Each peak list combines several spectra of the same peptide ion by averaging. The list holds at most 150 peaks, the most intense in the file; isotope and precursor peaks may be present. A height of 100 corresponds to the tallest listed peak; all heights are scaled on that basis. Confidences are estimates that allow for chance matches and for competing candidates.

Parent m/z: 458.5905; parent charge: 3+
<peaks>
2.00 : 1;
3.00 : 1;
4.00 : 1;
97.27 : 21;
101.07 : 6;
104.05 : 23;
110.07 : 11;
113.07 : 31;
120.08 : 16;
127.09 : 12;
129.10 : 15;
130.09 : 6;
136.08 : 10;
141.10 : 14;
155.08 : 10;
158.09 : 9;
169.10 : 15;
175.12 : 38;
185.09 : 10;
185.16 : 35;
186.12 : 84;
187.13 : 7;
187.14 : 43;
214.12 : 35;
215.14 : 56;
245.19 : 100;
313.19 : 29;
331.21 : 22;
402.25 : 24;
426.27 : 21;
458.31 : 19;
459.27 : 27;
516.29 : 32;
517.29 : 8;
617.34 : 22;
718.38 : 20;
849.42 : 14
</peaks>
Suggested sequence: NVVLVMTTNAGVR [99%]
Modifications: none
Molecular formula: C58H104N18O18S
Theoretical neutral mass: 1372.7497 Da
Share of listed intensity explained: 46%
Bond coverage: 10 of 12
Order taken from the database: N1-V2, G11-V12
What each peak is: 186.12 a2; 175.12 y1; 214.12 b2; 516.29 y5; 313.19 b3; 402.25 y4; 104.05 imm(M); 617.34 y6; 331.21 y3; 426.27 b4; 718.38 y7; 849.42 y8; 158.09 y1-NH3; 517.29 y5+i; 187.13 a2+i

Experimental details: The biological source of the sample is Escherichia coli. Fragmentation was carried out by HCD.